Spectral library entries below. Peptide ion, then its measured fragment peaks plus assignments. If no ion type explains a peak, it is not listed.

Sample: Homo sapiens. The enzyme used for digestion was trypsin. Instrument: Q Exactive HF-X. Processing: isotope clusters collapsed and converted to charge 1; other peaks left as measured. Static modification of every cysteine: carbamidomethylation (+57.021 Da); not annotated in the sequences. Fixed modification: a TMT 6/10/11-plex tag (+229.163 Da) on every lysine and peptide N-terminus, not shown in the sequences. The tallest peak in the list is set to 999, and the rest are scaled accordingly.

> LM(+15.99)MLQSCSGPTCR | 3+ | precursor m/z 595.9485
490.291 999 (b2)
621.331 895 (b3)
230.171 483 (tag ion)
677.306 462 (y6)
343.255 410 (b1)
590.273 349 (y5)
734.415 287 (b4)
533.251 272 (y4)
104.053 257 (M immonium)
557.334 254 (b3-CH4SO)
426.293 227 (b2-CH4SO)
593.337 216 (a3)
175.119 214 (y1)
101.071 174 (Q immonium)
670.418 152 (b4-CH4SO)
837.336 150 (y7)
133.043 133 (C(cam) immonium)
924.370 109 (y8)
318.124 86 (y2-NH3)
516.225 81 (y4-NH3)
706.422 81 (a4)
158.093 69 (y1-NH3)
1052.428 67 (y9)
798.477 66 (b5-CH4SO)
436.199 63 (y3)
198.088 59 (int. QS-H2O)
315.260 57 (a1)
335.150 53 (y2)
112.087 51 (R-NH3 immonium)
573.247 51 (y5-NH3)
862.475 44 (b5)
155.082 43 (int. GP)
248.071 36 (int. SC)
1035.401 34 (y9-NH3)
216.099 33 (int. QS)
Conf.: 0.99